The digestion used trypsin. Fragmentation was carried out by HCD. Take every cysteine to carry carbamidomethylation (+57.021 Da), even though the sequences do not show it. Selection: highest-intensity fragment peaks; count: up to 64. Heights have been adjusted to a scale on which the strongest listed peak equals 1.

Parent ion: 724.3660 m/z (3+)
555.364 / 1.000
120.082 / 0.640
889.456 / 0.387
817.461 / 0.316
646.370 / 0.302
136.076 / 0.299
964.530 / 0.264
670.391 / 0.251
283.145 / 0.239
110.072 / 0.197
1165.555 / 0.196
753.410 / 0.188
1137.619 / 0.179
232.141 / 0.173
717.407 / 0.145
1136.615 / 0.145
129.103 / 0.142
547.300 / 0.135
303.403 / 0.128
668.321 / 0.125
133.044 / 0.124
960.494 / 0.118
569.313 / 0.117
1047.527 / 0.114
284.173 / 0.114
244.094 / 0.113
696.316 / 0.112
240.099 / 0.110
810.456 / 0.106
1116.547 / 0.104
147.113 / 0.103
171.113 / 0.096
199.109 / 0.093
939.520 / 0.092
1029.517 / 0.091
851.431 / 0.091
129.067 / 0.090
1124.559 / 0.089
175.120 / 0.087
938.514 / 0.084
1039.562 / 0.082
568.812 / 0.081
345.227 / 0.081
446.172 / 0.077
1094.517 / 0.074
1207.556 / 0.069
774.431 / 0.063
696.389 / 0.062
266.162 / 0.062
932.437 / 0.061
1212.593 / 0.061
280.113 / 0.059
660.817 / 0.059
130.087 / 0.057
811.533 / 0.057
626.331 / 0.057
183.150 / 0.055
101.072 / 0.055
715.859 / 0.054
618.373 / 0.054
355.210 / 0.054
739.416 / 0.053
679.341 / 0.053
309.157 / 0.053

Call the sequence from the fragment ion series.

Precursor at m/z 724.3660 and 3+, hence neutral mass 2170.076 Da.

Reading from the C-terminal end, the y series starts at water plus a proton (19.018):
y1 175.120: +156.102 = R
y2 232.141: +57.021 = G
y3 345.227: +113.086 = L/I
y5 555.364: +210.137 = maybe L/I + P; order not shown
y6 670.391: +115.027 = D
y7 817.461: +147.070 = F
y8 964.530: +147.069 = F
y9 1124.559: +160.029 = C(+57.02)
Difference between MH+ and the last y ion: 1046.52 = unidentified residues

Starting from a proton (1.007), the b series reads from the N-terminus:
b? 547.300: +546.293 = unidentified residues
b? 646.370: +99.070 = V
b? 717.407: +71.037 = A
b? 774.431: +57.024 = G
b? 889.456: +115.025 = D
b? 960.494: +71.038 = A
b? 1047.527: +87.033 = S
b? 1207.556: +160.029 = C(+57.02)

That gives [546.293 Da]VAGDASCFFD[210.137 Da]LGR; these steps do not settle the rest. Each L may be isoleucine.

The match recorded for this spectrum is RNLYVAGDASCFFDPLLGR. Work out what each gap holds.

546.293 = RNLY (calculated 546.291)
210.137 = PL (calculated 210.137)
Total: 2170.063 Da calculated, 2170.076 Da from the precursor.

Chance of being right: 0.99
Matched peaks: 101.072 (int AG-CO) | 120.082 (imm F) | 129.067 (int AG) | 133.044 (imm C(cam)) | 136.076 (imm Y) | 171.113 (int VA) | 175.120 (y1) | 232.141 (y2) | 244.094 (int AGD) | 345.227 (y3) | 547.300 (b4) | 555.364 (y5) | 618.373 (a5) | 646.370 (b5) | 670.391 (y6) | 717.407 (b6) | 774.431 (b7) | 817.461 (y7) | 889.456 (b8) | 960.494 (b9) | 964.530 (y8) | 1029.517 (b10-H2O) | 1047.527 (b10) | 1124.559 (y9) | 1207.556 (b11)